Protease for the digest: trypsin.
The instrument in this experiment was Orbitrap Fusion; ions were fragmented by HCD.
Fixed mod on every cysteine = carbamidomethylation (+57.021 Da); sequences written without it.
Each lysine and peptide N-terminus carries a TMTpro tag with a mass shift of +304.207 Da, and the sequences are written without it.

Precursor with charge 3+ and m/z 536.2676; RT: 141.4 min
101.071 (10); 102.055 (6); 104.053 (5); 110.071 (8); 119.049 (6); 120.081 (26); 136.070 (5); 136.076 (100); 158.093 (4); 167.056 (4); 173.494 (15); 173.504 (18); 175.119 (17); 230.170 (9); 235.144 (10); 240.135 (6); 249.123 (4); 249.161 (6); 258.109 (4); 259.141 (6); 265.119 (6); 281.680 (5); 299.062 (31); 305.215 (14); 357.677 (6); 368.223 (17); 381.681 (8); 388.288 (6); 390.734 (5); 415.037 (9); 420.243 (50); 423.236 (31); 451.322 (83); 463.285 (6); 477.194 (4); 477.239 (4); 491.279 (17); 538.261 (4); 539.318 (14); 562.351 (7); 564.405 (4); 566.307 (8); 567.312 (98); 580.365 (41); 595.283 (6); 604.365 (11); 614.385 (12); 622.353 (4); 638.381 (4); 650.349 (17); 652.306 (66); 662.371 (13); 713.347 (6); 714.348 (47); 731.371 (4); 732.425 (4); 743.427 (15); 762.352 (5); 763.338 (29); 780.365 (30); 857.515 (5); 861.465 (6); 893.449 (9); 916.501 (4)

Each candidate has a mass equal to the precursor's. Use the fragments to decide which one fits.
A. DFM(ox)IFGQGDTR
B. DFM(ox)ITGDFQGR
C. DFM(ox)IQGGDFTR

C, namely DFM(ox)IQGGDFTR. Matched b and y ion counts: 6 for A, 6 for B and 10 for C.

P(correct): 0.99
Fragment assignments: 101.071 Imm-Q | 104.053 Imm-M | 120.081 Imm-F | 158.093 y1-NH3 | 175.119 y1 | 249.123 internal-FT | 259.141 y2-NH3 | 305.215 whole tag | 381.681 y7-H2O++ | 420.243 b1 | 423.236 y3 | 538.261 y4 | 539.318 a2 | 567.312 b2 | 595.283 y5 | 650.349 b3-CH4SO | 652.306 y6 | 714.348 b3 | 762.352 y7-H2O | 763.338 y7-NH3 | 780.365 y7 | 893.449 y8